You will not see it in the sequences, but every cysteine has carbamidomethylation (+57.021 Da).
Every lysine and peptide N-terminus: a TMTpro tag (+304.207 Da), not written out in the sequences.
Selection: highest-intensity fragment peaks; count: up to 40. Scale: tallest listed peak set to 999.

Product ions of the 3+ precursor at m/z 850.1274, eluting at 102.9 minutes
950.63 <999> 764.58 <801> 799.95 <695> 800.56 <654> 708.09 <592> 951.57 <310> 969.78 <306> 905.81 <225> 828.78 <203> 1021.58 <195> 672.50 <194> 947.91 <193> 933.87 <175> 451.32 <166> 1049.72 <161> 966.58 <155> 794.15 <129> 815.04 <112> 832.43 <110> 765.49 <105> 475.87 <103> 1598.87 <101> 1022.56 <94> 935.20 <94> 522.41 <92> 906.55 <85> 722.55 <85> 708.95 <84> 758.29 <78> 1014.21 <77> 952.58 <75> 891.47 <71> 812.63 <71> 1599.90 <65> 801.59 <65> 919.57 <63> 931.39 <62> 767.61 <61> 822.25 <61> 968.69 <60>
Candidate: SASAEFFADIALAPMEAAK 0.90
Modified residues: only the fixed ones; Elemental formula: C103[13C]14H184N22[15N]4O34S; Calculated mass: 2547.3540 Da; Precursor mass error: +2.5 ppm; Share of listed intensity explained: 63%; Backbone bonds with an ion: 7 of 18; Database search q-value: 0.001; Precursor neutral mass: 2547.360 Da; Cleavage: one end was not made by the enzyme; Residues the ladder does not order: S1-I10, P14-M15, E16-A17
Peak assignments: 451.32: y1; 475.87: y6 2+; 522.41: y2; 672.50: b10 2+; 708.09: b11 2+; 722.55: y4; 764.58: b12 2+; 799.95: b13 2+; 950.63: y6; 951.57: y6 13C; 969.78: b16-H2O 2+; 1014.21: b17 2+; 1021.58: y7; 1022.56: y7 13C; 1049.72: b18 2+; 1598.87: b13; 1599.90: b13 13C

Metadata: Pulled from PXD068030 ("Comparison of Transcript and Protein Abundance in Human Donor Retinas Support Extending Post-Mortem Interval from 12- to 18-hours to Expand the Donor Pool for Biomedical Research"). Sample: Homo sapiens. Sample conditions: material: retina (macular punch inferior to fovea); mixed in multiplex: post-mortem interval 12 h and 18 h, 7 donors; fraction: high pH fraction 29% acetonitrile. The peptides result from digestion with trypsin. Instrument used: Orbitrap Eclipse. Fragmentation used: CID. Fragment m/z values are accurate only to about 0.5.